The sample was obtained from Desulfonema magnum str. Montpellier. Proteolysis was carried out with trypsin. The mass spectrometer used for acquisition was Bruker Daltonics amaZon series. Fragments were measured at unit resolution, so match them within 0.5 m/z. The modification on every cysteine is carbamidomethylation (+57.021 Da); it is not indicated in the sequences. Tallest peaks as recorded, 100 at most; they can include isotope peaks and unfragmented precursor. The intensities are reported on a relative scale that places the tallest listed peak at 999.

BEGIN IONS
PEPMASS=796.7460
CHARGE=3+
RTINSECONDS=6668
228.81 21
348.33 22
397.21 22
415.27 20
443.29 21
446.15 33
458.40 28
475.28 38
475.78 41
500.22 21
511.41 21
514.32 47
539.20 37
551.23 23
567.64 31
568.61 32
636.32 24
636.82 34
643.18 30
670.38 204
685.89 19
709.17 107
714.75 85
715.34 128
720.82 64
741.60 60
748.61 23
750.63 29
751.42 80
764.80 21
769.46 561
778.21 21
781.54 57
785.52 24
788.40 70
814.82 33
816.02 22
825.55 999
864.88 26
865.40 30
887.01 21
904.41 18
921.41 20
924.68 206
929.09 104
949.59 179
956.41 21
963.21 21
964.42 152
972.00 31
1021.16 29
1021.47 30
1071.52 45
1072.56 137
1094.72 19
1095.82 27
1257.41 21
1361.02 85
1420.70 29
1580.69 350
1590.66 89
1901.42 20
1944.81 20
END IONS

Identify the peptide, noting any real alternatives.
VFTLAEVEEVHGKPGAYDVSLK
How sure: 99%

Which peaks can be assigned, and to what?
y4 446.15
y9 949.59
y9++ 475.28
y12++ 636.32
y14++ 750.63
y15++ 814.82
y17++ 929.09
y18++ 964.42
y19++ 1021.16
y20++ 1071.52
y20+++ 714.75
b3 348.33
b18++ 972.00
b4-H2O 443.29
b5-H2O 514.32
b15-H2O++ 788.40
b18-H2O++ 963.21
y20-NH3+++ or y20-H2O+++ 709.17

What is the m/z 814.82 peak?
The ion y15++ gives the peak at m/z 814.82; it corresponds to the last 15 residues (EEVHGKPGAYDVSLK), charge 2+.